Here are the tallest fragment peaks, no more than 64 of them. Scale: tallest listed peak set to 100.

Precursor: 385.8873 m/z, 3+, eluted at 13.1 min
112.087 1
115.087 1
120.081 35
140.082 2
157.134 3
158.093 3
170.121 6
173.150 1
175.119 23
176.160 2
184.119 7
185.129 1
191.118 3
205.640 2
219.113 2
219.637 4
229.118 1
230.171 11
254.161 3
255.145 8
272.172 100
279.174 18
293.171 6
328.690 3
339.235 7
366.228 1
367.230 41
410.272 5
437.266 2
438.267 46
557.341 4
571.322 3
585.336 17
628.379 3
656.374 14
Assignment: [+229.1629]-HAFAIDPR
Match probability: 0.99
Elemental formula: C50[13C]4H83N14[15N]O13
Matched intensity: 91%
Backbone bonds with an ion: 6 of 7
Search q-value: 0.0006
Marked peaks: R-NH3 immonium at 112.087, F immonium at 120.081, AI-CO internal at 157.134, y1-NH3+ at 158.093, y1+ at 175.119, b1++ at 184.119, AI internal at 185.129, AF-CO internal at 191.118, AF internal at 219.113, b2++ at 219.637, ID internal at 229.118, whole tag at 230.171, y2-H2O+ at 254.161, y2-NH3+ at 255.145, y2+ at 272.172, b3++ at 293.171, b4++ at 328.690, a1+ at 339.235, b1+ at 367.230, a2+ at 410.272, b2+ at 438.267, a3+ at 557.341, y5+ at 571.322, b3+ at 585.336, a4+ at 628.379, b4+ at 656.374

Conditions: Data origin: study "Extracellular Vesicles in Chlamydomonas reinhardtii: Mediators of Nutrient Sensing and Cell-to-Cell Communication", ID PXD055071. Sample source (organism): Chlamydomonas reinhardtii. Cells grown in TAP or nitrogen-free TAP under continuous light at 25 °C; extracellular vesicles isolated from culture medium and proteins analysed by LC-MS/MS on an Orbitrap Fusion. The sample: material: extracellular vesicles from culture medium. Peptides were generated by digestion with trypsin. MS instrument: Orbitrap Fusion | fragmentation: HCD.